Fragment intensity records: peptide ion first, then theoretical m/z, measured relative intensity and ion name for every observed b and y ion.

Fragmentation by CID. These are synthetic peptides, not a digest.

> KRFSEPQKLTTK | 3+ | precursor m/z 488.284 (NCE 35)
143.105, 1 = b2 2+
147.113, 23 = y1
175.108, 1 = y3 2+
216.640, 1 = b3 2+
248.160, 28 = y2
260.156, 4 = b4 2+
285.203, 17 = b2
295.697, 16 = y5 2+
324.677, 38 = b5 2+
349.208, 44 = y3
359.727, 10 = y6 2+
373.203, 48 = b6 2+
408.253, 999 = y7 2+
432.272, 12 = b3
437.233, 102 = b7 2+
462.292, 194 = y4
472.774, 19 = y8 2+
501.280, 86 = b8 2+
516.290, 5 = y9 2+
519.304, 19 = b4
557.822, 80 = b9 2+
590.387, 229 = y5
608.346, 101 = b10 2+
648.346, 554 = b5
658.870, 225 = b11 2+
667.875, 152 = y11 2+
718.446, 41 = y6
745.399, 9 = b6
815.499, 75 = y7
873.458, 44 = b7
944.541, 1 = y8
1001.553, 4 = b8
1031.573, 1 = y9
1114.637, 2 = b9
1178.642, 1 = y10

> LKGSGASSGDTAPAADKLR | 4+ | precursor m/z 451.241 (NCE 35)
139.438, 2 = y3 3+
150.108, 1 = b3 2+
175.119, 30 = y1
201.459, 78 = y5 3+
208.653, 19 = y3 2+
222.134, 1 = b5 2+
225.138, 9 = y6 3+
242.186, 60 = b2
257.653, 89 = b6 2+
266.166, 10 = y4 2+
281.168, 9 = y8 3+
288.203, 17 = y2
299.208, 12 = b3
301.169, 136 = b7 2+
301.685, 136 = y5 2+
314.850, 73 = y9 3+
337.203, 19 = y6 2+
344.685, 249 = b8 2+
353.193, 81 = y10 3+
372.200, 46 = y11 3+
373.196, 270 = b9 2+
385.730, 323 = y7 2+
386.240, 323 = b4
401.211, 788 = y12 3+
416.298, 54 = y3
421.248, 316 = y8 2+
430.709, 999 = b10 2+
471.772, 505 = y9 2+
481.233, 100 = b11 2+
501.918, 14 = y16 3+
505.586, 16 = b17 3+
514.298, 319 = b6
516.751, 46 = b12 2+
520.925, 115 = y17 3+
529.285, 571 = y10 2+
531.325, 41 = y4
543.281, 33 = b18 3+
557.796, 968 = y11 2+
563.624, 64 = y18 3+
565.278, 26 = b13 2+
601.312, 863 = y12 2+
601.330, 863 = b7
602.362, 166 = y5
636.315, 36 = b15 2+
644.828, 171 = y13 2+
673.399, 10 = y6
680.347, 9 = y14 2+
688.362, 93 = b8
693.828, 2 = b16 2+
708.857, 3 = y15 2+
745.384, 35 = b9
752.374, 2 = y16 2+
757.876, 1 = b17 2+
770.452, 15 = y7
814.418, 4 = b18 2+
841.489, 2 = y8
860.411, 12 = b10
1201.617, 1 = y12

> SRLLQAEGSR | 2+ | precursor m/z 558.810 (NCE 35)
175.119, 116 = y1
244.140, 139 = b2
260.130, 3 = y5 2+
262.151, 21 = y2
319.172, 622 = y3
324.159, 12 = y6 2+
335.206, 5 = b6 2+
357.224, 42 = b3
399.727, 4 = b7 2+
428.238, 24 = b8 2+
437.243, 408 = y8 2+
448.215, 113 = y4
470.309, 126 = b4
515.294, 199 = y9 2+
519.252, 370 = y5
598.367, 231 = b5
647.311, 347 = y6
669.404, 196 = b6
760.395, 411 = y7
798.447, 999 = b7
855.468, 149 = b8
873.479, 635 = y8
942.500, 243 = b9
1029.580, 1 = y9

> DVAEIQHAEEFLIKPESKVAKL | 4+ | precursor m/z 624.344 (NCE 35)
186.804, 258 = y5 3+
215.103, 222 = b2
215.815, 30 = y6 3+
258.829, 4 = y7 3+
260.197, 28 = y2
279.702, 5 = y5 2+
286.140, 59 = b3
291.180, 1 = y8 3+
323.218, 316 = y6 2+
331.234, 17 = y3
333.878, 5 = y9 3+
371.573, 19 = y10 3+
387.740, 6 = y7 2+
397.196, 19 = b7 2+
409.267, 23 = y11 3+
415.182, 62 = b4
430.302, 61 = y4
432.714, 12 = b8 2+
436.266, 52 = y8 2+
458.290, 121 = y12 3+
497.235, 37 = b9 2+
500.314, 70 = y9 2+
501.304, 55 = y13 3+
528.266, 50 = b5
544.319, 50 = y14 3+
556.856, 238 = y10 2+
558.397, 160 = y5
561.757, 53 = b10 2+
574.302, 33 = b15 3+
613.398, 215 = y11 2+
613.684, 215 = y16 3+
617.316, 7 = b16 3+
635.291, 35 = b11 2+
645.429, 23 = y6
646.327, 13 = b17 3+
656.370, 167 = y17 3+
686.932, 101 = y12 2+
691.833, 37 = b12 2+
694.065, 334 = y18 3+
722.048, 34 = b19 3+
737.079, 999 = y19 3+
745.727, 33 = b20 3+
748.375, 90 = b13 2+
751.453, 148 = y13 2+
774.472, 18 = y7
793.384, 24 = b7
812.422, 19 = b14 2+
815.974, 30 = y14 2+
851.493, 91 = y15 2+
860.949, 10 = b15 2+
864.421, 18 = b8
871.525, 153 = y8
920.022, 86 = y16 2+
925.470, 489 = b16 2+
984.052, 35 = y17 2+
993.464, 22 = b9
999.620, 12 = y9
1040.594, 19 = y18 2+
1082.568, 3 = b19 2+
1105.115, 4 = y19 2+
1112.704, 4 = y10
1122.506, 50 = b10
1140.634, 1 = y20 2+
1269.575, 27 = b11
1372.856, 1 = y12
1382.659, 8 = b12
1495.743, 21 = b13
1630.941, 1 = y14

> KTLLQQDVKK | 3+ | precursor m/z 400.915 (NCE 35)
138.108, 1 = y2 2+
147.113, 188 = y1
172.121, 6 = b3 2+
187.642, 97 = y3 2+
230.150, 13 = b2
245.155, 17 = y4 2+
275.208, 35 = y2
292.692, 63 = b5 2+
309.184, 33 = y5 2+
343.234, 67 = b3
356.721, 43 = b6 2+
373.214, 48 = y6 2+
374.276, 152 = y3
414.235, 12 = b7 2+
429.756, 103 = y7 2+
456.318, 144 = b4
463.769, 16 = b8 2+
486.298, 261 = y8 2+
489.303, 191 = y4
527.816, 82 = b9 2+
536.822, 999 = y9 2+
584.377, 41 = b5
617.362, 124 = y5
712.435, 11 = b6
745.420, 19 = y6
827.462, 16 = b7
858.504, 20 = y7
926.531, 20 = b8

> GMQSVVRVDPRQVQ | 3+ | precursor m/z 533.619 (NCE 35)
189.069, 50 = b2
246.145, 4 = y2
314.182, 84 = y5 2+
317.128, 58 = b3
371.696, 20 = y6 2+
374.203, 5 = y3
379.703, 52 = b7 2+
404.160, 29 = b4
421.230, 6 = y7 2+
429.237, 28 = b8 2+
486.750, 152 = b9 2+
499.281, 106 = y8 2+
503.228, 141 = b5
548.815, 999 = y9 2+
598.349, 104 = y10 2+
602.297, 30 = b6
613.327, 4 = b11 2+
627.357, 316 = y5
641.865, 453 = y11 2+
677.356, 21 = b12 2+
705.894, 515 = y12 2+
726.891, 217 = b13 2+
742.384, 39 = y6
758.398, 11 = b7
771.414, 2 = y13 2+
841.453, 23 = y7
857.466, 6 = b8
972.493, 30 = b9
997.554, 1 = y8
1069.546, 1 = b10

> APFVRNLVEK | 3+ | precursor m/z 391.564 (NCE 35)
147.113, 19 = y1
169.097, 95 = b2
188.116, 1 = y3 2+
276.155, 11 = y2
286.171, 14 = b5 2+
301.679, 8 = y5 2+
316.166, 22 = b3
343.193, 9 = b6 2+
375.224, 42 = y3
379.730, 50 = y6 2+
399.735, 16 = b7 2+
415.234, 7 = b4
429.264, 98 = y7 2+
449.269, 15 = b8 2+
488.308, 4 = y4
502.798, 999 = y8 2+
513.790, 37 = b9 2+
551.324, 720 = y9 2+
571.335, 2 = b5
602.351, 11 = y5
685.378, 4 = b6
758.452, 1 = y6
798.462, 4 = b7
857.520, 1 = y7
897.531, 3 = b8
1026.573, 1 = b9

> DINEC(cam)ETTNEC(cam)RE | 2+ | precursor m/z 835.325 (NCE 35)
304.162, 120 = y2
343.161, 75 = b3
455.190, 34 = y7 2+
464.192, 484 = y3
472.204, 152 = b4
593.235, 452 = y4
599.727, 63 = y9 2+
632.234, 99 = b5
664.248, 46 = y10 2+
707.278, 695 = y5
721.270, 999 = y11 2+
761.277, 543 = b6
761.798, 543 = b12 2+
777.812, 146 = y12 2+
808.325, 647 = y6
862.325, 177 = b7
909.373, 686 = y7
963.372, 217 = b8
1038.416, 350 = y8
1077.415, 132 = b9
1198.446, 557 = y9
1206.458, 250 = b10
1327.489, 184 = y10
1366.489, 88 = b11
1441.532, 61 = y11
1522.590, 5 = b12

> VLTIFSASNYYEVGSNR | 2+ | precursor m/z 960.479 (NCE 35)
289.162, 19 = y2
314.207, 33 = b3
376.194, 70 = y3
427.292, 72 = b4
433.215, 664 = y4
494.230, 2 = y8 2+
532.284, 482 = y5
574.360, 97 = b5
630.286, 8 = y11 2+
661.326, 563 = y6
661.392, 563 = b6
732.429, 150 = b7
747.336, 131 = y13 2+
803.878, 207 = y14 2+
819.461, 250 = b8
824.390, 546 = y7
854.402, 298 = y15 2+
910.944, 7 = y16 2+
933.504, 200 = b9
987.453, 305 = y8
1096.567, 267 = b10
1101.496, 871 = y9
1188.528, 999 = y10
1259.565, 730 = y11
1259.631, 730 = b11
1346.597, 828 = y12
1388.673, 237 = b12
1487.742, 339 = b13
1493.666, 550 = y13
1544.763, 23 = b14
1707.797, 32 = y15
1745.838, 31 = b16

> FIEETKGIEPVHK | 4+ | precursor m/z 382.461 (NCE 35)
128.418, 14 = y3 3+
142.589, 12 = y2 2+
147.113, 87 = y1
192.124, 13 = y3 2+
240.650, 556 = y4 2+
260.485, 97 = y7 3+
261.160, 483 = b2
284.172, 138 = y2
303.184, 67 = y8 3+
305.171, 122 = y5 2+
336.866, 999 = y9 3+
361.713, 237 = y6 2+
374.697, 503 = b6 2+
383.240, 9 = y3
390.202, 99 = b3
390.224, 99 = y7 2+
403.208, 18 = b7 2+
422.894, 324 = y11 3+
454.272, 95 = y8 2+
459.750, 693 = b8 2+
460.589, 888 = y12 3+
460.910, 888 = b12 3+
480.293, 906 = y4
504.795, 140 = y9 2+
519.245, 164 = b4
524.271, 242 = b9 2+
569.317, 244 = y10 2+
572.798, 125 = b10 2+
609.336, 74 = y5
620.293, 21 = b5
622.332, 22 = b11 2+
633.838, 145 = y11 2+
690.380, 8 = y12 2+
722.420, 4 = y6
748.388, 13 = b6
779.441, 8 = y7
805.409, 45 = b7
918.493, 18 = b8
1047.536, 2 = b9
1144.589, 1 = b10